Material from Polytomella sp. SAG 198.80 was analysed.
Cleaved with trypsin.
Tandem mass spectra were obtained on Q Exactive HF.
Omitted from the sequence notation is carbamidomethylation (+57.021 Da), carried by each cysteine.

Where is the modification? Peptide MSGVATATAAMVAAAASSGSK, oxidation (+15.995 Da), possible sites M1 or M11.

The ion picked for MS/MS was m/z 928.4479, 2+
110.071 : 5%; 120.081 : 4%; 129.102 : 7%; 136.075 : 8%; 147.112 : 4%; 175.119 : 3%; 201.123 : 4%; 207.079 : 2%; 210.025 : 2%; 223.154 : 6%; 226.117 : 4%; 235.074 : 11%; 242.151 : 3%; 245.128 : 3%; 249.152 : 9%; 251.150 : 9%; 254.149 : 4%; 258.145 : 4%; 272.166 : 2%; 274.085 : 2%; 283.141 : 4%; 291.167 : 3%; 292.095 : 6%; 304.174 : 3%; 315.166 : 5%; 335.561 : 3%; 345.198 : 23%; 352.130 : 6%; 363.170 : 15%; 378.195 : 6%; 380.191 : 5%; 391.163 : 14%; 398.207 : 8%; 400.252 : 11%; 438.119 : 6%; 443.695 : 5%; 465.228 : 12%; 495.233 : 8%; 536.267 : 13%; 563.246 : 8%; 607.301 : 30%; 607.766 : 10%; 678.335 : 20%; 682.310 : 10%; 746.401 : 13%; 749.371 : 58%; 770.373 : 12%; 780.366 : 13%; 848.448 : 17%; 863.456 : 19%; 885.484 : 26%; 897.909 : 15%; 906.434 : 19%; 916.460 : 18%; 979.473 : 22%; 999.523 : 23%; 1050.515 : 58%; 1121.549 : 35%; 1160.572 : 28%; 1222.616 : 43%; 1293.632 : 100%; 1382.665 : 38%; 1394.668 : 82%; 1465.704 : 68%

The evidence from y15 at 1293.632, y16 at 1394.668 and y17 at 1465.704 fits M1 and not M11. M1 is the modified position, so the peptide reads M(+15.99)SGVATATAAMVAAAASSGSK.

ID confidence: confident, 99%
Marked peaks:
ion	m/z
y1	147.112
y3	291.167
y4	378.195
y5	465.228
y6	536.267
y7	607.301
y8	678.335
y9	749.371
y10	848.448
y11	979.473
y12	1050.515
y13	1121.549
y14	1222.616
y15	1293.632
y16	1394.668
y17	1465.704
b2	235.074
b3	292.095
b4	391.163
b6	563.246
y1-H2O	129.102
b3-H2O	274.085
a2	207.079
a4	363.170
internal-VAA	242.151
internal-SGVA	315.166